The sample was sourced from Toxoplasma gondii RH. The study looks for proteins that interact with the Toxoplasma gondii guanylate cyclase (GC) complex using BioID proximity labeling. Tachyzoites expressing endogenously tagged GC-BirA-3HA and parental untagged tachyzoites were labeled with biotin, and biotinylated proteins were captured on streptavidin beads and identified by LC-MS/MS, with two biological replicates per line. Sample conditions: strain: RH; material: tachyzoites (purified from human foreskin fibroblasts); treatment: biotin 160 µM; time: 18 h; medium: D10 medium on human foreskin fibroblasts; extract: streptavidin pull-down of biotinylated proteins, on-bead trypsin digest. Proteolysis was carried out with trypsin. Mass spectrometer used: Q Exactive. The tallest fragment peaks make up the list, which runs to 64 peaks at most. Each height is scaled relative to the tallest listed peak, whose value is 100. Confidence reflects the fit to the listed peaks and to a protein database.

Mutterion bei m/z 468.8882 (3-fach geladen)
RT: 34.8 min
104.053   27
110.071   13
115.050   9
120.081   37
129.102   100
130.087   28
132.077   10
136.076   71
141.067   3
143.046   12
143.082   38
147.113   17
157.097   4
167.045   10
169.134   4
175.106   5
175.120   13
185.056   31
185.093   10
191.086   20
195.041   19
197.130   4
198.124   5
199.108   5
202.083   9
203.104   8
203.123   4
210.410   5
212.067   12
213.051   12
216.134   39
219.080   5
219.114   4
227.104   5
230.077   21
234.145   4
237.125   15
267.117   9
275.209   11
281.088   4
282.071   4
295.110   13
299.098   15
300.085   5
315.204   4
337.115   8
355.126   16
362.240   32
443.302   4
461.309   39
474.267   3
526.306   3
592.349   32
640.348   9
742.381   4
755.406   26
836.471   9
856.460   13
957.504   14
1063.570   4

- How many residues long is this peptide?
  A total of 12 residues.

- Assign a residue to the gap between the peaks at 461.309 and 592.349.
  A difference of 131.040 is observed; it matches methionine (M), residue mass 131.040.

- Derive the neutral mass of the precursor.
  The neutral mass is 1403.643 Da, from (m/z − 1.00728) × 3.

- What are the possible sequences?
  #1 DNSMTTYMVSKK (prob. 0.99)

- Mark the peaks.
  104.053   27 M immonium
110.071   13 ?
115.050   9 ?
120.081   37 ?
129.102   100 y1-H2O
130.087   28 y1-NH3
132.077   10 ?
136.076   71 Y immonium
141.067   3 ?
143.046   12 ?
143.082   38 ?
147.113   17 y1
157.097   4 ?
167.045   10 ?
169.134   4 ?
175.106   5 TT-CO internal
175.120   13 ?
185.056   31 ?
185.093   10 TT-H2O internal
191.086   20 SM-CO internal
195.041   19 ?
197.130   4 ?
198.124   5 SK-H2O internal
199.108   5 ?
202.083   9 a2
203.104   8 TT internal
203.123   4 ?
210.410   5 ?
212.067   12 b2-H2O
213.051   12 b2-NH3
216.134   39 SK internal
219.080   5 SM internal
219.114   4 ?
227.104   5 ?
230.077   21 b2
234.145   4 ?
237.125   15 ?
267.117   9 YM-CO internal
275.209   11 y2
281.088   4 ?
282.071   4 ?
295.110   13 YM internal
299.098   15 b3-H2O
300.085   5 b3-NH3
315.204   4 VSK internal
337.115   8 ?
355.126   16 ?
362.240   32 y3
443.302   4 y4-H2O
461.309   39 y4
474.267   3 ?
526.306   3 ?
592.349   32 y5
640.348   9 ?
742.381   4 ?
755.406   26 y6
836.471   9 ?
856.460   13 y7
957.504   14 y8
1063.570   4 ?